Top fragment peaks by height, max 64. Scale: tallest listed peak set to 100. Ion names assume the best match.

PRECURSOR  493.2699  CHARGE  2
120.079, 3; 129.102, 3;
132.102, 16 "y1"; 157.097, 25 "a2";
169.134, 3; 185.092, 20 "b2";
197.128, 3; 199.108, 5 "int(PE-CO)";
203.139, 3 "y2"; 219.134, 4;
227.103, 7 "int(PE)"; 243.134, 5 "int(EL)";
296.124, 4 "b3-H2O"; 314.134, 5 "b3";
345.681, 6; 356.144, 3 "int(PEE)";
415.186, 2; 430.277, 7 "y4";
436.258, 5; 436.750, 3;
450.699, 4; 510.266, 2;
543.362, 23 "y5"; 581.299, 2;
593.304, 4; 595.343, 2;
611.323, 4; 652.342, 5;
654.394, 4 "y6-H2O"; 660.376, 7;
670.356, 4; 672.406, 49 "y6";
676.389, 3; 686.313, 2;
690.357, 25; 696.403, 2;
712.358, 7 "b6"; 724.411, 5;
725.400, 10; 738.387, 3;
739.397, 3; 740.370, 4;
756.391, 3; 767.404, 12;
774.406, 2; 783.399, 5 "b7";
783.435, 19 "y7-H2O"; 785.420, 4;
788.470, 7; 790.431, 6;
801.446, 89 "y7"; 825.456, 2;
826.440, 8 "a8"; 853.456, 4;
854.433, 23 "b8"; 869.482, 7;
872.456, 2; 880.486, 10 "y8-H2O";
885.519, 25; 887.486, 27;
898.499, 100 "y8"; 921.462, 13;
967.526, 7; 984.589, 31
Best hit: SPEELRAAL (leaning, 75%); else SPEELRAAI (doubtful, 20%)
Neutral mass: 984.525 Da

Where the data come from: Sample: Homo sapiens. Experimental condition: strain: C1R.B*07:02; material: B-lymphoblastoid cells; genotype: transfected with HLA-B*07:02; treatment: uninfected; extract: HLA class I peptides immunopurified with W6/32 antibody; fraction: pool 6. No protease step here; the peptides were measured undigested. Which instrument? Q Exactive.